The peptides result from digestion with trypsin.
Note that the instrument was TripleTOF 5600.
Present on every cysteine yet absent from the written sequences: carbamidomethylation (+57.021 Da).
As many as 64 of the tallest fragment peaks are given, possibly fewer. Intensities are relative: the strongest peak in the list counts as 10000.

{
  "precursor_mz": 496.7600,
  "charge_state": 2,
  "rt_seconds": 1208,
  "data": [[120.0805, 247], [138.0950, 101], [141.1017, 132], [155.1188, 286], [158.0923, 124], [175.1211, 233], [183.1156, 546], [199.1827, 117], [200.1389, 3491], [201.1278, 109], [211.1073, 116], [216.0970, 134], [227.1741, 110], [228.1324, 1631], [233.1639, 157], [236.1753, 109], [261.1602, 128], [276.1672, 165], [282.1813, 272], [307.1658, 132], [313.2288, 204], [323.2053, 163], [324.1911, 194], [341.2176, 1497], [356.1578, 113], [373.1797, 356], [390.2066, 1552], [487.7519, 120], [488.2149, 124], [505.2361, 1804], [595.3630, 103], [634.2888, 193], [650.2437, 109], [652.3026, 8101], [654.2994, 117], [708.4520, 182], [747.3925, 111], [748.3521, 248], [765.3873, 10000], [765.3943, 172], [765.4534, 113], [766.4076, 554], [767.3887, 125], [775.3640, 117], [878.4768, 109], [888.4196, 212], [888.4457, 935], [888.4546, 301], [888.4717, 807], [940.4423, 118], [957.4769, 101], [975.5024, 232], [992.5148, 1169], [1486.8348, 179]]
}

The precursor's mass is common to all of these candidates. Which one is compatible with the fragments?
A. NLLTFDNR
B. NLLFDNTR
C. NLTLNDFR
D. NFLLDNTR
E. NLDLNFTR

B

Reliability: 99%
Fragment annotation:
y6: 765.3873
y5: 652.3026
a2: 200.1389
y4: 505.2361
b2: 228.1324
y3: 390.2066
b3: 341.2176
p: 992.5148
y3-NH3: 373.1797
y6-NH3: 748.3521
imm F: 120.0805
y1: 175.1211
a3: 313.2288
b3-NH3: 324.1911
y5-H2O: 634.2888
y2: 276.1672
b3-H2O: 323.2053
int LF-CO: 233.1639
int NT: 216.0970
int LF: 261.1602
y1-NH3: 158.0923
y4-NH3: 488.2149
p-H2O 2+: 487.7519
b2-NH3: 211.1073
y6-H2O: 747.3925
int LL: 227.1741
y7: 878.4768